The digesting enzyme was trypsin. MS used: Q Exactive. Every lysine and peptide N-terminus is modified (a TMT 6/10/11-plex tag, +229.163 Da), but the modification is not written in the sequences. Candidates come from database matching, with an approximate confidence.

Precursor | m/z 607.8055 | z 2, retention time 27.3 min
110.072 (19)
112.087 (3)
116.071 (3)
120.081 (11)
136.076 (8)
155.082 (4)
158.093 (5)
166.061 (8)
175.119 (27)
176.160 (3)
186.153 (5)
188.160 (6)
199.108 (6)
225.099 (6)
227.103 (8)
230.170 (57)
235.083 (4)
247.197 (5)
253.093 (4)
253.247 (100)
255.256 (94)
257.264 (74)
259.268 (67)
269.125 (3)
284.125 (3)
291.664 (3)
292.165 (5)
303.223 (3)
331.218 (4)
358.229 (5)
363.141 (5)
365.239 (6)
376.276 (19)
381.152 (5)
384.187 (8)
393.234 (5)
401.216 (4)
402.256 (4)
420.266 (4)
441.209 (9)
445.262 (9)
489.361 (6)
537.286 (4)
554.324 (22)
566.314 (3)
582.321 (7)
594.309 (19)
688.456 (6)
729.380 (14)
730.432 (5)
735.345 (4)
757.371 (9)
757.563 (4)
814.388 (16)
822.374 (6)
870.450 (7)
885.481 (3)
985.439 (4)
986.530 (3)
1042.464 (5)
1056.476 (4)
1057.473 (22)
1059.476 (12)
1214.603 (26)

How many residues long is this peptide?
Peptide length = 9 residues.

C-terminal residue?
Arginine (R)

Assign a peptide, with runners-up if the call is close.
YSGGYGPER, almost certain, 99%

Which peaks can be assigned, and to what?
175.119,y(1)
401.216,y(3)
735.345,y(7)
822.374,y(8)
393.234,b(1)
537.286,b(3)
594.309,b(4)
757.371,b(5)
814.388,b(6)
158.093,y(1)-17
384.187,y(3)-17
441.209,y(4)-17
365.239,a(1)
566.314,a(4)
729.380,a(5)
1214.603,precursor
112.087,immonium R-17
136.076,immonium Y
230.170,intact tag

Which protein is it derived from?
Glycine-rich RNA-binding protein rz1a (KIW84_015773, A0A9D5H161, Pisum sativum), residues 151 to 159.

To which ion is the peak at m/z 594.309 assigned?
The annotation at m/z 594.309 is b(4), which stands for the first 4 residues (YSGG), charge 1+.

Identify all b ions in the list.
b1, b3, b4, b5 and b6.